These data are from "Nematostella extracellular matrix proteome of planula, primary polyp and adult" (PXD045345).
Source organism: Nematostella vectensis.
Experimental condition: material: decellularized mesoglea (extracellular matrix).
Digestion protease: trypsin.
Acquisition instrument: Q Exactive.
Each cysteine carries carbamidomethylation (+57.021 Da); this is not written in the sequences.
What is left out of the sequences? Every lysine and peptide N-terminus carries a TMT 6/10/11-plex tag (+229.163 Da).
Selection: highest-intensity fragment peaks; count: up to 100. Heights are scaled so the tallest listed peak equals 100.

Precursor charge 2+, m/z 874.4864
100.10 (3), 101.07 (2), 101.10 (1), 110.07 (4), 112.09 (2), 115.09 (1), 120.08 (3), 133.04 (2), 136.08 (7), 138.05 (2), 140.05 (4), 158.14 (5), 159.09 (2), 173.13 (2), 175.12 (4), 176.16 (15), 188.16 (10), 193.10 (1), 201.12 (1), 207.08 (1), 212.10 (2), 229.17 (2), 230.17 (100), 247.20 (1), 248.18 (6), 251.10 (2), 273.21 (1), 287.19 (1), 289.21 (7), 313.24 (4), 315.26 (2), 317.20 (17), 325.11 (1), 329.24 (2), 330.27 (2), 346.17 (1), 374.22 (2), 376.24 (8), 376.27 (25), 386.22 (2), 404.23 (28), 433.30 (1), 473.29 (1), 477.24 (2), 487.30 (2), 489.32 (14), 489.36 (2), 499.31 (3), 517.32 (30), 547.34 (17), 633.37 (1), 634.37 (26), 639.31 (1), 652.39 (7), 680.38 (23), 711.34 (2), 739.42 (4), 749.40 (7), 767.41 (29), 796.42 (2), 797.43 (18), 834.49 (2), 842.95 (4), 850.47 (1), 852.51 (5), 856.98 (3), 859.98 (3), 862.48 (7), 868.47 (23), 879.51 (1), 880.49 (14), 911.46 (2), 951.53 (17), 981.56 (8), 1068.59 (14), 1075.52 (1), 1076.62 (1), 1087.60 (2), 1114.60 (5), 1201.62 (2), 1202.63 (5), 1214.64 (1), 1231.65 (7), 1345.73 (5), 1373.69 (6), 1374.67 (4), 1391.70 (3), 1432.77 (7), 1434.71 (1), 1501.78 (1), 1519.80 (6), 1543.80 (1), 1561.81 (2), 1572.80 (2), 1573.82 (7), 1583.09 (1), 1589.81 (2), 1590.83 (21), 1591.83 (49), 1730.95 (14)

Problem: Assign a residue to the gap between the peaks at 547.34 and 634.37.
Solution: The gap comes to 87.03. The residue that fits is serine (S), residue mass 87.03.

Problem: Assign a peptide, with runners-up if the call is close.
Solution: SSLYSIAYSGNK, 99%

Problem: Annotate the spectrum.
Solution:
ion	m/z
y1	376.27
y3	547.34
y4	634.37
y5	797.43
y6	868.47
y7	981.56
y8	1068.59
y9	1231.65
b1	317.20
b2	404.23
b3	517.32
b4	680.38
b5	767.41
b6	880.49
b7	951.53
b8	1114.60
b9	1201.62
y2-NH3	473.29
b2-H2O	386.22
b3-H2O	499.31
b5-H2O	749.40
b6-H2O	862.48
a1	289.21
a2	376.24
a3	489.32
a4	652.39
a5	739.42
internal SL-CO	173.13
internal SL	201.12
internal YS	251.10
Y immonium	136.08
cleaved tag	230.17

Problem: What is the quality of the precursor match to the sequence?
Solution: The m/z calculates to 874.4852, so the error is +1.4 ppm.

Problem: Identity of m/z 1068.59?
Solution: The ion y8 gives the peak at m/z 1068.59; it corresponds to the last 8 residues (SIAYSGNK), charge 1+.